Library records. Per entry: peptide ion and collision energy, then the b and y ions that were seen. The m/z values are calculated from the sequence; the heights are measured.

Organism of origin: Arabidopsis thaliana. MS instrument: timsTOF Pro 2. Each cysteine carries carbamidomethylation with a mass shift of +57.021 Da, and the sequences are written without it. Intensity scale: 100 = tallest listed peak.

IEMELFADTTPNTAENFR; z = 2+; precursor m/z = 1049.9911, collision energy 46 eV
(322.19 100) y2
(374.17 15) b3
(949.43 42) b8
(1049.50 81) y9
(1150.55 40) y10
(1265.58 6) y11
(1336.61 53) y12

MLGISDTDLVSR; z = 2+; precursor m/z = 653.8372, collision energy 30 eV
(302.15 100) b3
(617.30 19) b6
(805.41 83) y7
(892.44 20) y8
(1005.52 91) y9
(1062.54 76) y10
(1175.63 43) y11

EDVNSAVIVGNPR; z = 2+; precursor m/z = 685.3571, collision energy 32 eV
(272.17 83) y2
(386.21 92) y3
(443.24 90) y4
(542.30 100) y5
(616.26 71) b6
(655.39 51) y6
(715.33 90) b7
(754.46 76) y7
(825.49 46) y8
(912.53 49) y9
(927.48 74) b9
(1026.57 73) y10
(1125.64 49) y11

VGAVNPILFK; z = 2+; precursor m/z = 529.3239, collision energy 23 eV
(407.27 25) y3
(617.40 100) y5
(731.45 35) y6
(764.47 26) b8
(830.51 21) y7
(901.55 20) y8
(958.57 34) y9

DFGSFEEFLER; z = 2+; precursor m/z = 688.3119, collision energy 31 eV
(263.10 85) b2
(320.12 66) b3
(417.25 63) y3
(554.22 76) b5
(693.36 100) y5
(822.40 54) y6
(969.47 60) y7
(1056.50 32) y8
(1113.52 83) y9

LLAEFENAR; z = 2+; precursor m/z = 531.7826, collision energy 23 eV
(360.20 54) y3
(427.26 35) b4
(489.24 65) y4
(574.32 59) b5
(636.31 6) y5
(765.35 29) y6
(836.39 100) y7
(949.47 37) y8

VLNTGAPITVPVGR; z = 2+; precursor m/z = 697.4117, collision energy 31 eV
(428.25 64) b4
(428.26 84) y4
(527.33 61) y5
(556.31 23) b6
(628.38 88) y6
(741.46 61) y7
(766.45 17) b8
(838.51 100) y8
(966.56 62) b10
(966.57 71) y10
(1067.62 32) y11
(1181.66 30) y12

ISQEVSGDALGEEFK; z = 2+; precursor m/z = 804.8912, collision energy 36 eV
(294.18 66) y2
(329.18 70) b3
(458.22 91) b4
(557.29 76) b5
(609.29 50) y5
(644.32 67) b6
(701.35 45) b7
(722.37 68) y6
(793.41 72) y7
(816.37 49) b8
(887.41 46) b9
(908.44 100) y8
(965.46 42) y9
(1000.49 73) b10
(1052.49 96) y10
(1151.56 30) y11
(1280.60 62) y12

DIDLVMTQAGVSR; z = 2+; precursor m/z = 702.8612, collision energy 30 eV
(229.12 57) b2
(262.15 55) y2
(344.15 50) b3
(361.22 56) y3
(418.24 63) y4
(457.23 70) b4
(489.28 64) y5
(556.30 74) b5
(617.34 94) y6
(687.34 60) b6
(718.38 100) y7
(788.39 30) b7
(849.42 65) y8
(948.49 44) y9
(1044.50 36) b10
(1061.58 48) y10
(1176.60 15) y11
(1230.60 51) b12